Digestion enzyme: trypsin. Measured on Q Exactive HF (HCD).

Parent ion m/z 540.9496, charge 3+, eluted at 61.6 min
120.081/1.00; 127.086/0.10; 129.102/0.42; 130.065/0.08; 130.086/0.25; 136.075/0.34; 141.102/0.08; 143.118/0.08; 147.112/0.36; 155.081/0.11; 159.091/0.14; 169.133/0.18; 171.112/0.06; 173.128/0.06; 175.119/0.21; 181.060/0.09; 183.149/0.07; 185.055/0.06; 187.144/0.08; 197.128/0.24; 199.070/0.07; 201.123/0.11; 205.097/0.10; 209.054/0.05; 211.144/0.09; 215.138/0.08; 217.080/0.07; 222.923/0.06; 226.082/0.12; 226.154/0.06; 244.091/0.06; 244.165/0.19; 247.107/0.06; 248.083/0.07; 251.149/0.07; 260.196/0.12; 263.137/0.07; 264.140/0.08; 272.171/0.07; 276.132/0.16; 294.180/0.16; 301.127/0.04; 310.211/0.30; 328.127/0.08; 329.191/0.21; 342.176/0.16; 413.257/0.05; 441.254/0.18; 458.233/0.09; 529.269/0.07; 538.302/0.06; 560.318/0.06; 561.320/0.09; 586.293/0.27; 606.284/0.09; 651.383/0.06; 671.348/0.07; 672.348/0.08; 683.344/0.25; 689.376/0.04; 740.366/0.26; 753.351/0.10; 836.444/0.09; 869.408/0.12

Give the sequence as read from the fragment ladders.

Precursor neutral mass is 1619.827 Da (m/z 540.9496, charge state 3+).

The y ions, taken from the C-terminus, build up from water plus a proton (19.018):
y1 175.119: +156.101 = R
y2 272.171: +97.052 = P
y3 329.191: +57.020 = G
y4 458.233: +129.042 = E
y5 529.269: +71.036 = A
y6 586.293: +57.024 = G
y7 683.344: +97.051 = P
y8 740.366: +57.022 = G
y9 869.408: +129.042 = E
The last y ion falls 751.43 short of MH+, which corresponds to an unread stretch

The b series is read from the N-terminus and starts from a proton (1.007):
b2 197.128: +196.121 = a gap (could be P + V, in either order)
b3 310.211: +113.083 = L/I
b4 441.254: +131.043 = M
b5 538.302: +97.048 = P
b6 651.383: +113.081 = L/I

Given the precursor mass, the b ion at 651.383 and the y ion at 869.408 break bonds that are 101.05 apart: T

The steps fix [gap 196.121]LMPLTEGPGAEGPR, where a mass stands for residues that they leave open. Each L may be isoleucine.

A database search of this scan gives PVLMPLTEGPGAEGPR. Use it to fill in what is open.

- PV: calculated 196.121, observed 196.121
Its calculated mass is 1619.834 Da, and the precursor gives 1619.827.

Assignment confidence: 99%
What each peak is: 175.12 y(1), 272.17 y(2), 329.19 y(3), 458.23 y(4), 529.27 y(5), 586.29 y(6), 683.34 y(7), 342.18 y(7)(2+), 740.37 y(8), 869.41 y(9), 197.13 b(2), 310.21 b(3), 441.25 b(4), 538.30 b(5), 651.38 b(6), 169.13 a(2), 413.26 a(4)